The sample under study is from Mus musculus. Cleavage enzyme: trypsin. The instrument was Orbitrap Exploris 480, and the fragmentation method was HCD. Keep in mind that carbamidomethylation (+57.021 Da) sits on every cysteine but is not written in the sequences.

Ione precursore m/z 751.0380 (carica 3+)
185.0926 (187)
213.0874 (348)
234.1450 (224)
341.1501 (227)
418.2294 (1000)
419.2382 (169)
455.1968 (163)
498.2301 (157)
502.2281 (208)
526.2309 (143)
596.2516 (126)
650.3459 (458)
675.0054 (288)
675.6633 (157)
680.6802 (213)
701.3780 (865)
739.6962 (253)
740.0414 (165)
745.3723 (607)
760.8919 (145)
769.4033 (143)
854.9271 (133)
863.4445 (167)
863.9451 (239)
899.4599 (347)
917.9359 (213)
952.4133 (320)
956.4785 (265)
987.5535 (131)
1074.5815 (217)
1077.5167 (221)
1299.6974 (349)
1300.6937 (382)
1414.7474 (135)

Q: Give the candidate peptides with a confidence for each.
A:
- PDQNASTHTPQSSAKPSVPSSK (99%)

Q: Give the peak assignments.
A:
185.09	a2
213.09	b2
234.15	y2
341.15	b3
418.23	y4
455.20	b4
498.23	a5
526.23	b5
650.35	y13^2
701.38	y7
745.37	precursor-NH3^3
760.89	y15-NH3^2
769.40	y15^2
854.93	y17-NH3^2
863.44	y17^2
863.95	y17^2 iso1
952.41	b9
987.55	y10
1074.58	y11
1077.52	y21^2
1299.70	y13
1300.69	y13 iso1

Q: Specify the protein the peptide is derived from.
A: Clathrin interactor 1 (Clint1, Q99KN9), residues 308 to 329.

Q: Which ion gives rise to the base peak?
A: The ion at m/z 418.2294 is y4, corresponding to the last 4 residues (PSSK), charge 1+.